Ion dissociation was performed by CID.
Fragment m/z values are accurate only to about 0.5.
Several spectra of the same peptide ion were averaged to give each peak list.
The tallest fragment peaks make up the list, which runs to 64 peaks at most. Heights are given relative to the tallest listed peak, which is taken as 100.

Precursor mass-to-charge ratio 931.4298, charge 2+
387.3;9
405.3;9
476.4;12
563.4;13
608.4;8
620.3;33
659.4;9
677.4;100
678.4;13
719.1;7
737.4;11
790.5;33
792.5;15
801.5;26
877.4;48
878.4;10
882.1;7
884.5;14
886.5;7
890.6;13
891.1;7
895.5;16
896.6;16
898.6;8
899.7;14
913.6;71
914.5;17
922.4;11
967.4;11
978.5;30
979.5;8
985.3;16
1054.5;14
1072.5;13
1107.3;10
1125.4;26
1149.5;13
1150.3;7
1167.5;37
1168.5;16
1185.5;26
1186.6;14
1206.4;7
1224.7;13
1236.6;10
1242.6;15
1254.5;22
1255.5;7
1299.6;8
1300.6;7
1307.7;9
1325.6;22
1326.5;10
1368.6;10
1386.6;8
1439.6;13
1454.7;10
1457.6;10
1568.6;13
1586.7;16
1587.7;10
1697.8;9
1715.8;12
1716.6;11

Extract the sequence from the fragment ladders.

The precursor at m/z 931.4298, charge 2+, has a neutral mass of 1860.845 Da.

Beginning at water plus a proton (19.018), read the y ions from the C-terminus:
y ion 405.3: +386.3 = an unassigned stretch
y ion 476.4: +71.1 = A
y ion 620.3: +143.9 = a gap that may be G + S (this step gives no order)
y ion 677.4: +57.1 = G
y ion 790.5: +113.1 = L/I
y ion 877.4: +86.9 = S
y ion 978.5: +101.1 = T
y ion 1125.4: +146.9 = possibly F, or M(+15.99)
y ion 1254.5: +129.1 = E
y ion 1325.6: +71.1 = A
y ion 1454.7: +129.1 = E
MH+ exceeds the last y ion by 407.2, corresponding to an unassigned stretch

b ladder (N-terminus first), start = proton (1.007):
b ion 608.4: +607.4 = an unassigned stretch
b ion 737.4: +129.0 = E
b ion 884.5: +147.1 = possibly F, or M(+15.99)
b ion 985.3: +100.8 = T
b ion 1072.5: +87.2 = S
b ion 1185.5: +113.0 = L/I
b ion 1242.6: +57.1 = G
b ion 1299.6: +57.0 = G
b ion 1386.6: +87.0 = S
b ion 1457.6: +71.0 = A
b ion 1586.7: +129.1 = E
b ion 1715.8: +129.1 = E
Final b -> MH+ less water: 128.0 = K/Q

The steps fix [gap 407.2]EAE[gap 147.1]TSLGGSAEE(K/Q), where a mass stands for residues that they leave open. I and L are not distinguished.

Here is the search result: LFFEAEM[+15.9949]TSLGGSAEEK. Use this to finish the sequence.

407.2 = LFF (calculated 407.221)
147.1 = M[+15.9949] (calculated 147.035)
Calculated mass 1860.845 Da; observed 1860.845 Da.

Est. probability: 99%
Ions assigned: y3 (405.3), y4 (476.4), y5 or y11 2+ (563.4), b5 (608.4), y6 (620.3), y7-H2O (659.4), y7 (677.4), y7 isotope (678.4), b6 (737.4), y8 (790.5), y15 2+ (801.5), y9 (877.4), y9 isotope (878.4), b7 (884.5), parent-H2O 2+ (922.4), b8-H2O (967.4), y10 (978.5), y10 isotope (979.5), b8 (985.3), b9-H2O (1054.5), b9 (1072.5), y11 (1125.4), b10-H2O (1167.5), b10-H2O isotope (1168.5), b10 (1185.5), b10 isotope (1186.6), b11-H2O (1224.7), y12-H2O (1236.6), b11 (1242.6), y12 (1254.5), y12 isotope (1255.5), b12 (1299.6), b12 isotope (1300.6), y13 (1325.6), y13 isotope (1326.5), b13-H2O (1368.6), b13 (1386.6), b14-H2O (1439.6), y14 (1454.7), b14 (1457.6), b15-H2O (1568.6), b15 (1586.7), b15 isotope (1587.7), b16-H2O (1697.8), b16 (1715.8)